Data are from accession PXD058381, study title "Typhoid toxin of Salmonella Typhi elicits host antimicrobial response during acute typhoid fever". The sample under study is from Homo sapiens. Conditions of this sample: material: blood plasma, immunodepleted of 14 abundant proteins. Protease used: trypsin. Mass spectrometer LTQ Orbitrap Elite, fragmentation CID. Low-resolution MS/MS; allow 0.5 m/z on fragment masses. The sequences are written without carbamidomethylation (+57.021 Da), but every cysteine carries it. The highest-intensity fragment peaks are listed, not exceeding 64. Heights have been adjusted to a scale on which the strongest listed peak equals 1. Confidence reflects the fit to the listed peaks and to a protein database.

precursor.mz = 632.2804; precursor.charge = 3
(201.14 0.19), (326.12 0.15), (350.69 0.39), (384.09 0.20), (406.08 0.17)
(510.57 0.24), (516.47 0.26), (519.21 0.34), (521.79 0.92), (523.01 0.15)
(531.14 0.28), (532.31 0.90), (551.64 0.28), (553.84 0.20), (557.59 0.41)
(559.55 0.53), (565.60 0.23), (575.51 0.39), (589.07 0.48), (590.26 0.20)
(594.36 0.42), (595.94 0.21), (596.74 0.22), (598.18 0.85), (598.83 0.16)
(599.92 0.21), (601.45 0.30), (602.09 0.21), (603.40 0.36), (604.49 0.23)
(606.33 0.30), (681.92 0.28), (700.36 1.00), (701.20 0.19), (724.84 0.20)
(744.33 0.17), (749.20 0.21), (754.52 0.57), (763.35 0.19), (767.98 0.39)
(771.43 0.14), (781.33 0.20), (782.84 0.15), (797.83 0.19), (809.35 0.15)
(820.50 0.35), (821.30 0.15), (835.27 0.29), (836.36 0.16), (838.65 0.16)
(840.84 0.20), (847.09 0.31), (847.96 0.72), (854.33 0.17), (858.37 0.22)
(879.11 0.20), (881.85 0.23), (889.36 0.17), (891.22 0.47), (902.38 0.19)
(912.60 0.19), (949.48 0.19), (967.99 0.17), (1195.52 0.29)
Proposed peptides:
- LSCSYSHW[Oxidation]SAPAPQCK (85%)
- something unlisted (15%)
Formula: C81H119N23O26S2; Monoisotopic mass: 1893.8138 Da; Intensity explained: 37%; Source protein: C4b-binding protein alpha chain (C4BPA, P04003); Position in protein: 466-481; Taxon: Homo sapiens; Measured neutral mass: 1893.819 Da; Order taken from the database: S4-H7, P13-K16
Assignments:
- 700.36: y6
- 532.31: y4
- 598.18: b10(2+)
- 847.96: y14(2+)
- 891.22: y15(2+)
- 767.98: y13(2+)
- 350.69: y6(2+)
- 603.40: y5
- 519.21: b8(2+)
- 1195.52: b10
- 835.27: b7
- 858.37: y8
- 553.84: b9-18(2+)
- 201.14: b2
- 701.20: y6 iso1
- 836.36: b7 iso1
- 771.43: y7